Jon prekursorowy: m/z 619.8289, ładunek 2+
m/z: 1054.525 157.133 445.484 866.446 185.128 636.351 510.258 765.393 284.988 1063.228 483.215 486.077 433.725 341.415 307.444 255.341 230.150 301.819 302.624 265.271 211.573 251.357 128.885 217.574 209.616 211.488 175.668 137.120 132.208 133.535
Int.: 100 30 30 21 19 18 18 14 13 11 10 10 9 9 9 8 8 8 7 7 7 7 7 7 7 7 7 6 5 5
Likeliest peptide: ALSTTETSSTIK
Probability: 90%
Modified residues: none; Precursor mass error: +2.5 ppm; Share of listed intensity explained: 50%; Cleavages seen: 4 of 11; Measured neutral mass: 1237.643 Da; Residues the ladder does not order: A1-L2, S3-T4, T7-K12
Labelled peaks: a2 = 157.13; b2 = 185.13; y8++ = 433.73; y6 = 636.35; y7 = 765.39; y8 = 866.45; y10 = 1054.53

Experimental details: Species sampled: Arabidopsis thaliana. Recorded for this sample: strain: Col-0; extract: anti-YFP co-immunoprecipitate. Digestion enzyme: trypsin. The spectra were recorded on Q Exactive. The peak lists were processed by MaxQuant, which moves fragments of known charge to their 1+ m/z.